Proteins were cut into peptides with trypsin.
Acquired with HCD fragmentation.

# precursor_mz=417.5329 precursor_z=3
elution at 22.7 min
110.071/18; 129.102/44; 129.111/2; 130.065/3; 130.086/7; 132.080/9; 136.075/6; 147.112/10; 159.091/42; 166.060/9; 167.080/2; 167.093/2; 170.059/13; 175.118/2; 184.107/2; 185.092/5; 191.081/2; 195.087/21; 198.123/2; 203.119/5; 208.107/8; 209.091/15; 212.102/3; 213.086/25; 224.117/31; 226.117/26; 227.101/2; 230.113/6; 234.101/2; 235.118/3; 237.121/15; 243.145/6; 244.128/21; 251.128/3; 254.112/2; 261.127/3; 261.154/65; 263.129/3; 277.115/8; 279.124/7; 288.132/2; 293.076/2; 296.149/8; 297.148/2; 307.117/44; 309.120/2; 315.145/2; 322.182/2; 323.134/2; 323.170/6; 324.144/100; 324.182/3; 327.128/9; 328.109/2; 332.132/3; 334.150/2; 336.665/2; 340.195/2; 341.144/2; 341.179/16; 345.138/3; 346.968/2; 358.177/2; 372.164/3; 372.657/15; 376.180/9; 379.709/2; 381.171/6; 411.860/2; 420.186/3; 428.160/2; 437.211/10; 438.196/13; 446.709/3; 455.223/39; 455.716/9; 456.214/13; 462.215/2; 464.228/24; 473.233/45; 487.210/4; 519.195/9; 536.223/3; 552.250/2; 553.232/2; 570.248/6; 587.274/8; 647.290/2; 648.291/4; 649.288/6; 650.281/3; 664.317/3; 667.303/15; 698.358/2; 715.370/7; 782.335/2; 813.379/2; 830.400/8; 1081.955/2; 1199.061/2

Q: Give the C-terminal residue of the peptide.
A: Residue: lysine (K).

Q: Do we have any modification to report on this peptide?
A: No modifications to list.

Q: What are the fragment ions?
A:
y1 +K: 147.11
y2 +N: 261.15
y3 +D: 376.18
y4 +P: 473.23
y4²⁺: 237.12
y5 +N: 587.27
y6 +K: 715.37
y7 +D: 830.40
y8²⁺ +P: 464.23
b2 +WH: 324.14
b4 +PD: 536.22
b5 +K: 664.32
y1-H2O: 129.10
y1-NH3: 130.09
y2-H2O: 243.15
y2-NH3: 244.13
y4-H2O: 455.22
y5-NH3: 570.25
y8-NH3²⁺: 455.72
b5-NH3: 647.29
b6-NH3²⁺: 381.17
b8-NH3²⁺: 487.21
a2: 296.15
prec-NH3³⁺: 411.86
int(NP-CO): 184.11
int(PD-CO): 185.09
int(NP): 212.10
int(PD): 213.09
int(HP): 235.12
int(NPD): 327.13
int(KNP): 340.20
int(PDK): 341.18
int(PDKNPD): 667.30
immonium H: 110.07
immonium W: 159.09

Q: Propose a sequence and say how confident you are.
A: WHPDKNPDNK
Confidence: 99%
Alternatives: none close

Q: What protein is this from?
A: DnaJ homolog subfamily B member 8 (DNAJB8, Q8NHS0), residues 30 to 39; it is shared, with other genes numbering 1.

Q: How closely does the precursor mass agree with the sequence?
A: The calculated m/z comes out at 417.5353, for an error of -5.7 ppm.

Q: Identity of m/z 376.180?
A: The ion observed at m/z 376.180 is y3. It represents the last 3 residues (DNK), charge 1+.

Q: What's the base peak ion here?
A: m/z 324.144 is identified as b2, representing the first 2 residues (WH), charge 1+.